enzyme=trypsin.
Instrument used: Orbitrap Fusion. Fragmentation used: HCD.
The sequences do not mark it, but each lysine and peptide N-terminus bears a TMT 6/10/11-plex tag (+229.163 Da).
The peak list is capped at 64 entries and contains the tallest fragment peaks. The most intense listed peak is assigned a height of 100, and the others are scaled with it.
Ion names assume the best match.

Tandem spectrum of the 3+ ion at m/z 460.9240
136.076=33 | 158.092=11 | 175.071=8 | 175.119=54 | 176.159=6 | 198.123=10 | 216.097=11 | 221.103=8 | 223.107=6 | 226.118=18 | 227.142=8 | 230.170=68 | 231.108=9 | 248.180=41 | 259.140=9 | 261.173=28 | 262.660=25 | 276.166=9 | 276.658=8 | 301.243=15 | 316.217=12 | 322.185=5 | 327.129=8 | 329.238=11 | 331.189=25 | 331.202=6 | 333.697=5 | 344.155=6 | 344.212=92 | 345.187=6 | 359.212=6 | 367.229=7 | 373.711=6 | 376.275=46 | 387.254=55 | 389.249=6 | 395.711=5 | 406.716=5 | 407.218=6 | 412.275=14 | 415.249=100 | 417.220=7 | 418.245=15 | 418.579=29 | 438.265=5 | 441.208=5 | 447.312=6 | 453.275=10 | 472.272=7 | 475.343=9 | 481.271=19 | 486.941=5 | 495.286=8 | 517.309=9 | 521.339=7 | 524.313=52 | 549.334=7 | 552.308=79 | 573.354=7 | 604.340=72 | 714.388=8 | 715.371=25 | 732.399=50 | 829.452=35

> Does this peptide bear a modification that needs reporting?
No, nothing to report.

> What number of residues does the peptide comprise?
10 residues.

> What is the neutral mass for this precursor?
1379.750 Da, found by subtracting 1.00728 from the m/z and multiplying the difference by 3.

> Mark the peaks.
y1-NH3 at 158.092 | y1 at 175.119 | int PQ-CO at 198.123 | int QS at 216.097 | int PQ at 226.118 | whole tag at 230.170 | y2-NH3 at 259.140 | y2 at 276.166 | b3²⁺ at 276.658 | a1 at 316.217 | int QSQ at 344.155 | b1 at 344.212 | a2 at 387.254 | y3 at 389.249 | y7-NH3²⁺ at 406.716 | b2 at 415.249 | int PQSQ at 441.208 | y4 at 517.309 | a3 at 524.313 | b3 at 552.308 | y5 at 604.340 | y6-H2O at 714.388 | y6-NH3 at 715.371 | y6 at 732.399 | y7 at 829.452

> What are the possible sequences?
- NAHPQSQITR (very strong, 99%)

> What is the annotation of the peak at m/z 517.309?
The signal at m/z 517.309 is annotated y4: the last 4 residues (QITR), charge 1+.

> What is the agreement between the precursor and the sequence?
The calculated m/z is 460.9230, so the error is +2.1 ppm.

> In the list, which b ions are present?
b1, b2 and b3.

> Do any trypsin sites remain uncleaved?
There are none.